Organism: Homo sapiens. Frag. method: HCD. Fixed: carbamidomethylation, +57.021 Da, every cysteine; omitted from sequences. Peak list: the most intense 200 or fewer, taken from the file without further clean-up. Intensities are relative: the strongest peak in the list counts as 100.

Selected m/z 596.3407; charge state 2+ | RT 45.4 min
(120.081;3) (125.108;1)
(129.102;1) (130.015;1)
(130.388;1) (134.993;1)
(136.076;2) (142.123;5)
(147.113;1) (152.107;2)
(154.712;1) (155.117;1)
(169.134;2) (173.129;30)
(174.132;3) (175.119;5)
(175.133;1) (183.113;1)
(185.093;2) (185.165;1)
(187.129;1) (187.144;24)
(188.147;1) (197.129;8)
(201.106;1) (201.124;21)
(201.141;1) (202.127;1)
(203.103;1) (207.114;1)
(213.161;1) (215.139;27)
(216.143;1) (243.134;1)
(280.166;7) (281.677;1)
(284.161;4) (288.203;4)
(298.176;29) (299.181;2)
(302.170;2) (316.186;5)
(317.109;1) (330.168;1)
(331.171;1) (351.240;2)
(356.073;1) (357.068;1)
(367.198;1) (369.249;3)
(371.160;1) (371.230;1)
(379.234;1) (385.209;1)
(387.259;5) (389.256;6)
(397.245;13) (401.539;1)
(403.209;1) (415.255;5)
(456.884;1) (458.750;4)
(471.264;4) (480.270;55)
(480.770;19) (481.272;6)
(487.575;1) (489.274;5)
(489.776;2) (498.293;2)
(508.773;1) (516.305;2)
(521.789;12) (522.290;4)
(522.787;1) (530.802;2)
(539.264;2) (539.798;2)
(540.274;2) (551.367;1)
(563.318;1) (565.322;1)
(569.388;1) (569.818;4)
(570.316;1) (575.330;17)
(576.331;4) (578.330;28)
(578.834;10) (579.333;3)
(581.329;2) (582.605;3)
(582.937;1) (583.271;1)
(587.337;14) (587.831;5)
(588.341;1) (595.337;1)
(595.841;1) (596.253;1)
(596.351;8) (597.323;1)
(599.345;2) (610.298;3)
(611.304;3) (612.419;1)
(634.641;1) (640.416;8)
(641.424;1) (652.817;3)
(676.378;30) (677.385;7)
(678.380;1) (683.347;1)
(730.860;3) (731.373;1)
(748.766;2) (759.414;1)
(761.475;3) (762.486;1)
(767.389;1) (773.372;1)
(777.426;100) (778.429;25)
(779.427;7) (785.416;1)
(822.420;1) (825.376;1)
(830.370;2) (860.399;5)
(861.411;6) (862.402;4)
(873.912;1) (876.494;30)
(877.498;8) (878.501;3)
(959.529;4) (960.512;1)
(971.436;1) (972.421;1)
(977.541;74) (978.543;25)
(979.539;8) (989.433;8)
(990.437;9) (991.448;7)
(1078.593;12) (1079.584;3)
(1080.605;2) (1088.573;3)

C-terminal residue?
Residue: arginine (R).

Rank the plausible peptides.
LTTVTTWTIR
Posterior probability: 99%

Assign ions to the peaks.
173.129 internal TV-CO
174.132 internal TV-CO isotope
175.119 y1
175.133 internal TV-CO 2nd isotope
183.113 internal TV-H2O
185.093 internal TT-H2O
187.144 a2
188.147 a2 isotope
197.129 b2-H2O
201.124 internal TV
202.127 internal TV isotope
203.103 internal TT
215.139 b2
216.143 b2 isotope
284.161 internal TTV-H2O
288.203 y2
298.176 b3-H2O
299.181 b3-H2O isotope
302.170 internal TTV
316.186 b3
387.259 a4
397.245 b4-H2O
415.255 b4
480.270 y8-H2O^2
480.770 y8-H2O^2 isotope
481.272 y8-H2O^2 2nd isotope
489.274 y8^2
489.776 y8^2 isotope
498.293 b5-H2O
516.305 b5
539.798 y9^2
575.330 y4
576.331 y4 isotope
587.337 parent-H2O^2
587.831 parent-NH3^2
599.345 b6-H2O
676.378 y5
677.385 y5 isotope
759.414 y6-H2O
777.426 y6
778.429 y6 isotope
779.427 y6 2nd isotope
785.416 b7-H2O
876.494 y7
877.498 y7 isotope
878.501 y7 2nd isotope
959.529 y8-H2O
960.512 y8-NH3
977.541 y8
978.543 y8 isotope
979.539 y8 2nd isotope
1078.593 y9

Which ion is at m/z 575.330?
The ion y4 accounts for m/z 575.330: the last 4 residues (WTIR), charge 1+.